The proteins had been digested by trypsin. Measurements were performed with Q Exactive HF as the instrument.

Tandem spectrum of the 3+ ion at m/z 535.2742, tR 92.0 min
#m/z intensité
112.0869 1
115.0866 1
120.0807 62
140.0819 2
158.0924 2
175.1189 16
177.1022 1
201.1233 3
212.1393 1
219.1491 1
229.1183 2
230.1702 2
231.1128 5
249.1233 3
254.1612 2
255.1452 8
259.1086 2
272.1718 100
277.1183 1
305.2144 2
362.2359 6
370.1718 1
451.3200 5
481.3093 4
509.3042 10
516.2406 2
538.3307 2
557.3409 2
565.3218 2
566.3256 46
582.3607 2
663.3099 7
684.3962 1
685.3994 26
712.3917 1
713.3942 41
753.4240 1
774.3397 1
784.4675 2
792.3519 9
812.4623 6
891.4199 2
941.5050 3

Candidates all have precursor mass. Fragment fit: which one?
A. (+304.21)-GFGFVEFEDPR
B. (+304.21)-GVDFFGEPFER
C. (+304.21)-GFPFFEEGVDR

(+304.21)-GFGFVEFEDPR (A). Matches (b and y ions) = 12 for A, 2 for B and 4 for C.

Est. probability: 99%
Peak assignments:
imm. R-NH3 112.09
imm. F 120.08
y1-NH3 158.09
y1 175.12
int VE-CO 201.12
int VE 229.12
int EF-CO 249.12
y2-H2O 254.16
y2-NH3 255.15
int EF-H2O 259.11
y2 272.17
int EF 277.12
cleaved tag 305.21
b1 362.24
y3-NH3 370.17
a2 481.31
b2 509.30
y4 516.24
a3 538.33
b3 566.33
y5 663.31
a4 685.40
b4 713.39
y6-H2O 774.34
a5 784.47
y6 792.35
b5 812.46
y7 891.42
b6 941.51